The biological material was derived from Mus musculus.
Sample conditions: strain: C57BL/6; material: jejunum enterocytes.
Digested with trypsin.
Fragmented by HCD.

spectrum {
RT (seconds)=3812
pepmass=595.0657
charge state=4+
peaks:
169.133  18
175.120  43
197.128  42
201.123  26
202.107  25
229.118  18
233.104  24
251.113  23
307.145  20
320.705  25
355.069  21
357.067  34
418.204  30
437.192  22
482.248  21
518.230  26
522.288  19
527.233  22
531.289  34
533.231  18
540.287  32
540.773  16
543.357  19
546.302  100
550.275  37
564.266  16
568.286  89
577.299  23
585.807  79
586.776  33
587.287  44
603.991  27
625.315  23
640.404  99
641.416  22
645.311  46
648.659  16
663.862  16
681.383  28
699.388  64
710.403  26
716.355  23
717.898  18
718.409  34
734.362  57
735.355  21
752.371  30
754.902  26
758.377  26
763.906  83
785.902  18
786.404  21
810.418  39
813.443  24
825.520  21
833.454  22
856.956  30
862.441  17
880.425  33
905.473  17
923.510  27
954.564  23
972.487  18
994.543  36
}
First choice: (ac)-AHFGLPSVEAEDKEGKPPISVK
Est. probability: 75%
Also possible: none close
Neutral mass: 2376.234 Da
Ions assigned: 233.104 [b2-18], 251.113 [b2], 320.705 [y6^2+], 437.192 [b4-18], 543.357 [y5], 550.275 [b5-18], 568.286 [b5], 603.991 [y17^3+], 640.404 [y6], 663.862 [y12^2+], 699.388 [y13^2+], 734.362 [b7-18], 752.371 [b7], 754.902 [y14-18^2+], 763.906 [y14^2+], 813.443 [y15^2+], 825.520 [y8], 856.956 [y16^2+], 905.473 [y17^2+], 954.564 [y9]